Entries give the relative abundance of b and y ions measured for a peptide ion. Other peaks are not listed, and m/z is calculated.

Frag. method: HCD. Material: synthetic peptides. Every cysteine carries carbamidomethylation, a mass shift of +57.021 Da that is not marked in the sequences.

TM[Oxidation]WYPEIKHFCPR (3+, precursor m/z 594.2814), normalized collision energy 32
| 592.306 | 100 | y9++;
| 716.330 | 39 | y5+;
| 673.837 | 34 | y10++;
| 1183.604 | 28 | y9+;
| 249.090 | 26 | b2+;
| 579.271 | 20 | y4+;
| 766.877 | 20 | y11++;
| 844.425 | 20 | y6+;
| 358.668 | 16 | y5++;
| 479.258 | 10 | y7++;
| 957.509 | 10 | y7+;
| 422.716 | 6 | y6++;
| 432.202 | 6 | y3+;
| 435.170 | 6 | b3+;
| 543.779 | 5 | y8++;
| 1086.551 | 5 | y8+;
| 272.172 | 4 | y2+;
| 175.119 | 2 | y1+

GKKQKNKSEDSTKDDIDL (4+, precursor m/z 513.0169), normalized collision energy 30
| 639.989 | 100 | b17+++;
| 132.102 | 48 | y1+;
| 563.952 | 48 | b15+++;
| 247.129 | 23 | y2+;
| 601.646 | 23 | b16+++;
| 845.424 | 18 | b15++;
| 406.759 | 12 | b7++;
| 787.910 | 11 | b14++;
| 186.124 | 9 | b2+;
| 572.309 | 7 | b10++;
| 730.397 | 7 | b13++;
| 514.796 | 6 | b9++;
| 666.349 | 6 | b12++;
| 381.875 | 5 | b10+++;
| 450.275 | 4 | b8++;
| 525.609 | 4 | b14+++;
| 615.826 | 4 | b11++;
| 314.219 | 2 | b3+;
| 442.277 | 2 | b4+;
| 487.267 | 2 | b13+++;
| 819.409 | 2 | y7+;
| 410.886 | 1 | b11+++

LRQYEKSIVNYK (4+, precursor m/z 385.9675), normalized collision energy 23
| 509.788 | 100 | b8++;
| 424.219 | 98 | y3+;
| 453.246 | 33 | b7++;
| 147.113 | 32 | y1+;
| 310.176 | 30 | y2+;
| 523.287 | 19 | y4+;
| 690.357 | 16 | b5+;
| 818.452 | 10 | b6+;
| 398.251 | 9 | b3+;
| 270.192 | 8 | b2+;
| 559.322 | 8 | b9++;
| 561.314 | 6 | b4+;
| 262.147 | 5 | y4++;
| 490.774 | 4 | y8++;
| 199.629 | 3 | b3++;
| 465.586 | 3 | b11+++;
| 723.404 | 3 | y6+;
| 212.613 | 1 | y3++;
| 345.682 | 1 | b5++;
| 905.484 | 1 | b7+

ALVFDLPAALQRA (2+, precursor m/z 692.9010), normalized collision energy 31
| 726.426 | 100 | y7+;
| 185.128 | 38 | b2+;
| 1101.605 | 33 | y10+;
| 954.537 | 25 | y9+;
| 839.510 | 23 | y8+;
| 284.197 | 19 | b3+;
| 1200.674 | 8 | y11+;
| 546.292 | 7 | b5+;
| 363.716 | 6 | y7++;
| 629.373 | 5 | y6+;
| 487.299 | 4 | y4+;
| 558.336 | 4 | y5+;
| 374.215 | 3 | y3+;
| 246.156 | 2 | y2+;
| 659.376 | 2 | b6+;
| 420.259 | 1 | y8++

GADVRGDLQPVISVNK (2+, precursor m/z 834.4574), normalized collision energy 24
| 712.915 | 100 | y13++;
| 912.453 | 37 | b9+;
| 447.256 | 28 | y4+;
| 1221.659 | 26 | b12+;
| 756.461 | 21 | y7+;
| 261.156 | 18 | y2+;
| 1407.759 | 17 | b14+;
| 1108.575 | 14 | b11+;
| 554.791 | 12 | b11++;
| 611.333 | 10 | b12++;
| 671.311 | 9 | b7+;
| 560.340 | 8 | y5+;
| 654.849 | 8 | b13++;
| 770.428 | 7 | y14++;
| 997.604 | 7 | y9+;
| 1308.691 | 7 | b13+;
| 147.113 | 6 | y1+;
| 784.395 | 6 | b8+;
| 360.224 | 5 | y3+;
| 505.257 | 5 | b10++;
| 456.730 | 3 | b9++;
| 499.262 | 3 | b5+;
| 704.383 | 3 | b14++;
| 1521.802 | 3 | b15+;
| 663.380 | 2 | y12++;
| 761.405 | 2 | b15++